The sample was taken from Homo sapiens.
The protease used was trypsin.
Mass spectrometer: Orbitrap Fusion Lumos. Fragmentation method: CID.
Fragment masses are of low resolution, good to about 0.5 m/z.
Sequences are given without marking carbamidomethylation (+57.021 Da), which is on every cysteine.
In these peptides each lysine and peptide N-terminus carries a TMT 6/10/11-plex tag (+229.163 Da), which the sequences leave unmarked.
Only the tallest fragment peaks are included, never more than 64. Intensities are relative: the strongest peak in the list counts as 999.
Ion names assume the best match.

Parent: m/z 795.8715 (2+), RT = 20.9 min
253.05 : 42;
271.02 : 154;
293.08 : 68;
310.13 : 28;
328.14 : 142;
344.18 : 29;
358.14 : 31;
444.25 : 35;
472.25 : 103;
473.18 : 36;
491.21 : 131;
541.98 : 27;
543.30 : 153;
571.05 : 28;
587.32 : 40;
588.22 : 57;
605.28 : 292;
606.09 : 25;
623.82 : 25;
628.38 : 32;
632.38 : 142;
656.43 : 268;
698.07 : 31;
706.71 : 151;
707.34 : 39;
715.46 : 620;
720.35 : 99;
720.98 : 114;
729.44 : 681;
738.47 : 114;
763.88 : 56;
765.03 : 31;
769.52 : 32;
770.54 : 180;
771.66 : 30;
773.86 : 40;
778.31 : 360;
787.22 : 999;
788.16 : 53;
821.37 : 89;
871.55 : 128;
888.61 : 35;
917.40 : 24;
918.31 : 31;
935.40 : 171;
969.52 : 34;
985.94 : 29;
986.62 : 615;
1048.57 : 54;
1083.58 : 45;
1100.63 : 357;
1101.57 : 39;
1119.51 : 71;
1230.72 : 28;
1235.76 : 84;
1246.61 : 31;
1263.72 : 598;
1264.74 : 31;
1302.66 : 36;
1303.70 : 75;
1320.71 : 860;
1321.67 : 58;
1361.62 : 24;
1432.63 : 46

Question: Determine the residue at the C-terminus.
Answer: It is aspartate (D).

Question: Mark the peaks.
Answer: 271.02: y2 +HD, 328.14: y3 +G, 491.21: y4 +Y, 605.28: y5 +N, 720.35: y6 +D, 821.37: y7 +T, 935.40: y8 +N, 1048.57: y9 +L, 1119.51: y10 +A, 344.18: b1 +N, 472.25: b2 +Q, 543.30: b3 +A, 656.43: b4 +L, 770.54: b5 +N, 871.55: b6 +T, 986.62: b7 +D, 1100.63: b8 +N, 1263.72: b9 +Y, 1320.71: b10 +G, 729.44: b11(2+) +H, 253.05: y2-18, 310.13: y3-18, 587.32: y5-18, 588.22: y5-17, 917.40: y8-18, 918.31: y8-17, 969.52: b7-17, 1083.58: b8-17, 1246.61: b9-17, 1302.66: b10-18, 1303.70: b10-17, 444.25: a2, 628.38: a4, 1235.76: a9, 787.22: prec-18(2+), 606.09: y5 13C, 771.66: b5 13C, 1264.74: b9 13C, 1321.67: b10 13C

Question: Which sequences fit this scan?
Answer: NQALNTDNYGHD
Posterior probability: 99%

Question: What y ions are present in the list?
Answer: y2, y3, y4, y5, y6, y7, y8, y9 and y10.